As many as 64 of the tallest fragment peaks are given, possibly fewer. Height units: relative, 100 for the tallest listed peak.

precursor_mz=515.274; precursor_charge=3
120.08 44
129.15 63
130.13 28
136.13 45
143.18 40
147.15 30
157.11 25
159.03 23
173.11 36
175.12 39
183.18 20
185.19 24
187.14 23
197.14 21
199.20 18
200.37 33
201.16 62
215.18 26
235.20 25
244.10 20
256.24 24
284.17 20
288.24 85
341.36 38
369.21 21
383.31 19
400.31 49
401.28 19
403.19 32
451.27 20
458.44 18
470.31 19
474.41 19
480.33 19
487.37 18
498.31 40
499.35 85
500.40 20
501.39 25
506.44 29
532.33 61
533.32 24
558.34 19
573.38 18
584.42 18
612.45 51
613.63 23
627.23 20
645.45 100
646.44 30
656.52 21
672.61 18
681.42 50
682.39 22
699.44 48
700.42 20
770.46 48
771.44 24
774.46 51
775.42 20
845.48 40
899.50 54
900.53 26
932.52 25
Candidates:
* [Carbamidomethyl]-RVGELSAELEDLR - uncertain
* RVGE[Carbamidomethyl]LSAELEDLR - outside chance
Fragment assignments (best match): 157.11 y1-H2O or b2²⁺; 175.12 y1; 288.24 y2; 341.36 b6-H2O²⁺; 403.19 y3; 499.35 b4; 500.40 b4 iso1; 532.33 y4; 533.32 y4 iso1; 584.42 a5; 612.45 b5; 613.63 b5 iso1; 645.45 y5; 646.44 y5 iso1; 699.44 b6; 700.42 b6 iso1; 770.46 b7; 771.44 b7 iso1; 774.46 y6; 775.42 y6 iso1; 845.48 y7; 899.50 b8; 900.53 b8 iso1; 932.52 y8

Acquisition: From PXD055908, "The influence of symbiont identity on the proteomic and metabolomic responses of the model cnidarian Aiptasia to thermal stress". Sampled organism(s): Exaiptasia diaphana. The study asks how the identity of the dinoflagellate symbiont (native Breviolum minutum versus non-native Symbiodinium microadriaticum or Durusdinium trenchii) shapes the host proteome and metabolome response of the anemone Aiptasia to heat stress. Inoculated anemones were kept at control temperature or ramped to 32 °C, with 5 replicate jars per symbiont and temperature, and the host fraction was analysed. Sample conditions: material: host tissue fraction (symbionts removed). Enzyme used for proteolysis: trypsin. Which instrument and fragmentation? Orbitrap Fusion Lumos and HCD. MS2 resolution: low (0.5 m/z tolerance).